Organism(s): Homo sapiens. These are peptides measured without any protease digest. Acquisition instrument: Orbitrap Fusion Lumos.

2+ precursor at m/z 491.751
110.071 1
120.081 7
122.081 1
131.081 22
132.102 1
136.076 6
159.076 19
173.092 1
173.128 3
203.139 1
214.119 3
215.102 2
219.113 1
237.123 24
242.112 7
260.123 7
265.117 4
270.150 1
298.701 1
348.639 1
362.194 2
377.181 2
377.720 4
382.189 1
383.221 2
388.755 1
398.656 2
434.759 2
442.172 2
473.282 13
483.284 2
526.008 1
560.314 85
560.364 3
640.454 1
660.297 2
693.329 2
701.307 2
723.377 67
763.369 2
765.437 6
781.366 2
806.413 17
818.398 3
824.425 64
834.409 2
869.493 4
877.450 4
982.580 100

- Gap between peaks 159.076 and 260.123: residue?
  Peak-to-peak difference 101.047; matches threonine (T), residue mass 101.048.

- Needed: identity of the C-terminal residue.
  Leucine or isoleucine (L/I)

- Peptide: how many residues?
  9 amino acid residues.

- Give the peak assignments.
  y1+ +L (132.102); y2+ +A (203.139); y4+ +NR (473.282); y5+ +S (560.314); y6+ +Y (723.377); y6++ (362.194); y7+ +T (824.425); b2+ +SA (159.076); b3+ +T (260.123); y7-H2O+ (806.413); y8-H2O+ (877.450); b3-H2O+ (242.112); a2+ (131.081); internal-AT (173.092); internal-TY-CO (237.123); internal-TY (265.117); Imm-Y (136.076)

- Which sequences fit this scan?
  SATYSNRAL (confident, 99%)

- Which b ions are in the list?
  b2 and b3.